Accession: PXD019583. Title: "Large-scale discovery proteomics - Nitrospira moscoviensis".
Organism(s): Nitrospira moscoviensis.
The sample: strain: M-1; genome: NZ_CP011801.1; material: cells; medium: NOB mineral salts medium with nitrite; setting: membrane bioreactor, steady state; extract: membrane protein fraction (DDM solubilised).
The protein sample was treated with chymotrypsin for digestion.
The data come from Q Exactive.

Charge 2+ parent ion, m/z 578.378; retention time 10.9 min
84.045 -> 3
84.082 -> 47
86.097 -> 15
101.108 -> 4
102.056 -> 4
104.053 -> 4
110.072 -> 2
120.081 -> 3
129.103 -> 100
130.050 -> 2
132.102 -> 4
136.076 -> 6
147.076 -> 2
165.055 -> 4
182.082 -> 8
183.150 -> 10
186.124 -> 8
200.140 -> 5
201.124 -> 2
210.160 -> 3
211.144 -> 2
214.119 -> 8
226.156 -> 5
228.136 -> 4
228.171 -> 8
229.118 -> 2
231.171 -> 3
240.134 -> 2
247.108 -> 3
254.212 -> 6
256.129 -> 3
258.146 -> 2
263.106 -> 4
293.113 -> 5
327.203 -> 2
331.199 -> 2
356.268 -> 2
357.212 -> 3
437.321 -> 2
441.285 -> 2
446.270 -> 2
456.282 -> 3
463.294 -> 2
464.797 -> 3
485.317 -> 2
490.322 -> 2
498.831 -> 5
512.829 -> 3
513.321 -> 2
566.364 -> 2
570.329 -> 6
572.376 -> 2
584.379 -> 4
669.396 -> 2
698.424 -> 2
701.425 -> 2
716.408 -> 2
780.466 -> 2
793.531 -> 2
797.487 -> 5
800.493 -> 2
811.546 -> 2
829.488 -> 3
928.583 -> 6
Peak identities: 84.045 Imm-E-18, 84.082 Imm-K-17, 86.097 Imm-L/I, 101.108 a1, 102.056 Imm-E, 132.102 y1, 210.160 b2-18, 211.144 b2-17, 228.171 b2, 231.171 y2, 327.203 y3-18, 356.268 b3, 357.212 internal-KVE, 437.321 b4-18, 441.285 internal-KVNV, 456.282 y8-17^2+, 463.294 b8^2+, 464.797 y8^2+, 512.829 b9^2+, 566.364 b5-18, 572.376 y5, 584.379 b5, 701.425 y6, 793.531 b7-18, 800.493 y7, 811.546 b7, 928.583 y8
Top candidate: KVKVEKVNVL (99%)
Chemical formula: C53H98N14O14
Intensity explained: 37%
From protein: Large ribosomal subunit protein uL23 (rplW, A0A0K2G9I7)
Residues whose order the peaks leave open: K1-V2, K6-V7